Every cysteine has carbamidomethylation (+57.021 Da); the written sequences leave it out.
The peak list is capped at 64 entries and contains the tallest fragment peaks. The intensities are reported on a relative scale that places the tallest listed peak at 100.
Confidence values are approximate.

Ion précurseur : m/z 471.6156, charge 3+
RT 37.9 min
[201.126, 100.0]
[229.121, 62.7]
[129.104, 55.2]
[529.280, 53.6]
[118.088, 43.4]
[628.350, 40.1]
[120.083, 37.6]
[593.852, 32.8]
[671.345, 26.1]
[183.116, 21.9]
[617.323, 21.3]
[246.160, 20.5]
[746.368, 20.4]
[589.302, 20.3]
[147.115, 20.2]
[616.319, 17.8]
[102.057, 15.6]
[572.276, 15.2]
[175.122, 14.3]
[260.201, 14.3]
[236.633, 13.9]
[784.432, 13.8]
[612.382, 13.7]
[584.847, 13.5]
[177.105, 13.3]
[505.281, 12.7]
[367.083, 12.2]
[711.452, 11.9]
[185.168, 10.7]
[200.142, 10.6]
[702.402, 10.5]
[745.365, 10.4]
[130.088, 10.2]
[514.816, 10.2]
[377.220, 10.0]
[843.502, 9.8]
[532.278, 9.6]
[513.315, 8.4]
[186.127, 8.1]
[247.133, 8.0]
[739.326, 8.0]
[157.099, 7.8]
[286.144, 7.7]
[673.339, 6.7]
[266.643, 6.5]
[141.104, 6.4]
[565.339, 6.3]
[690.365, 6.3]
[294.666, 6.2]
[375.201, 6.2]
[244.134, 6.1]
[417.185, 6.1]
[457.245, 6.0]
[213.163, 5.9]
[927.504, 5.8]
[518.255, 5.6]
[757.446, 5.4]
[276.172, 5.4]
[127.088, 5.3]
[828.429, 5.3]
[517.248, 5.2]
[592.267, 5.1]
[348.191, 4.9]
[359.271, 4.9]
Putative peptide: KGEVVVVIGPSGSGK (90%)
Mods: none | Elemental formula: C62H109N17O20 | Calculated mass: 1411.8035 Da | Precursor error: +15.2 ppm | Share of listed intensity explained: 22% | Backbone bonds with an ion: 8 of 14 | Stretches of unproven order: K1-G2, E3-V5, P10-S11, G12-G14
Interpreted peaks:
[201.126, 100.0] ?
[229.121, 62.7] ?
[129.104, 55.2] y1-H2O
[529.280, 53.6] ?
[118.088, 43.4] ?
[628.350, 40.1] ?
[120.083, 37.6] ?
[593.852, 32.8] ?
[671.345, 26.1] ?
[183.116, 21.9] ?
[617.323, 21.3] ?
[246.160, 20.5] ?
[746.368, 20.4] ?
[589.302, 20.3] y7
[147.115, 20.2] y1
[616.319, 17.8] ?
[102.057, 15.6] imm E
[572.276, 15.2] y7-NH3
[175.122, 14.3] ?
[260.201, 14.3] ?
[236.633, 13.9] ?
[784.432, 13.8] y9-NH3
[612.382, 13.7] b6
[584.847, 13.5] ?
[177.105, 13.3] ?
[505.281, 12.7] ?
[367.083, 12.2] ?
[711.452, 11.9] b7
[185.168, 10.7] ?
[200.142, 10.6] ?
[702.402, 10.5] ?
[745.365, 10.4] ?
[130.088, 10.2] y1-NH3
[514.816, 10.2] ?
[377.220, 10.0] ?
[843.502, 9.8] ?
[532.278, 9.6] y6
[513.315, 8.4] b5
[186.127, 8.1] b2
[247.133, 8.0] ?
[739.326, 8.0] ?
[157.099, 7.8] ?
[286.144, 7.7] y7-H2O^2+
[673.339, 6.7] ?
[266.643, 6.5] y6^2+
[141.104, 6.4] ?
[565.339, 6.3] ?
[690.365, 6.3] ?
[294.666, 6.2] ?
[375.201, 6.2] ?
[244.134, 6.1] ?
[417.185, 6.1] ?
[457.245, 6.0] ?
[213.163, 5.9] ?
[927.504, 5.8] ?
[518.255, 5.6] ?
[757.446, 5.4] ?
[276.172, 5.4] ?
[127.088, 5.3] ?
[828.429, 5.3] ?
[517.248, 5.2] ?
[592.267, 5.1] ?
[348.191, 4.9] y4
[359.271, 4.9] ?

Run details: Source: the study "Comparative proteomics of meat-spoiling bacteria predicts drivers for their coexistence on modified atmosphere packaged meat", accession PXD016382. Experimental condition: material: bacterial cells; medium: meat simulation medium; time: exponential growth phase. The digest was prepared with trypsin. Instrument used: Q Exactive HF-X. Fragmentation used: HCD.